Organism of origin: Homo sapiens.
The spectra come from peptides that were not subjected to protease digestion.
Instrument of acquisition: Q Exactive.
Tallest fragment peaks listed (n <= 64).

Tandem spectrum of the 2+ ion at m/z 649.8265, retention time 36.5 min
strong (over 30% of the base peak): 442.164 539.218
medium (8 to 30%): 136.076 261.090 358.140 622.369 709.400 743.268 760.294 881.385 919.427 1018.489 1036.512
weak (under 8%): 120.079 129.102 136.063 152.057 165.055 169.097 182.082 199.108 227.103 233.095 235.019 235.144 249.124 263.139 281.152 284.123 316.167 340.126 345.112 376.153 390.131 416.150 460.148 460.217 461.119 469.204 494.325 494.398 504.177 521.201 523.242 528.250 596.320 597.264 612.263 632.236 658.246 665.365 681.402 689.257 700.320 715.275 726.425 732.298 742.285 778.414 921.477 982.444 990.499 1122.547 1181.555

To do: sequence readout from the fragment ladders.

A precursor at m/z 649.8265 with charge 2+ means a neutral mass of 1297.638 Da.

y series, read from the C-terminus, beginning at water plus a proton (19.018):
y2 281.152: +262.134 = a gap that fits V + Y (order open)
y 665.365: +384.213 = residues not identified by this step
y 921.477: +256.112 = tentatively Q + Q
y 1036.512: +115.035 = D
Going from the last y ion to the whole peptide (MH+): 262.13 = a gap that fits V + Y (order open)

Here is the b series, read from the N-terminus and starting from a proton (1.007):
b2 263.139: +262.132 = a gap that fits V + Y (order open)
b 919.427: +656.288 = residues not identified by this step
b 1018.489: +99.062 = V
b 1181.555: +163.066 = Y
From the last b ion up to MH+ less water: 99.08 = V

The complement of y 665.365 lies 285.14 from b 919.427: a gap that fits E + R, or V + W (order open)

What the steps support is {262.132}D{256.112}{285.14}VYV; they leave the rest open.

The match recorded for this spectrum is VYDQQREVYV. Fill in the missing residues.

262.132: VY, 262.132 by calculation
256.112: QQ, 256.117 by calculation
285.14: RE, 285.144 by calculation
Calculated mass 1297.630 Da; observed 1297.638 Da.

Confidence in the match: very strong
Peak annotations: 136.076 [imm Y], 1018.489 [b8], 1036.512 [y8], 919.427 [b7], 990.499 [a8], 235.144 [a2], 921.477 [y7], 263.139 [b2], 281.152 [y2], 1181.555 [b9], 460.217 [b7++], 665.365 [y5]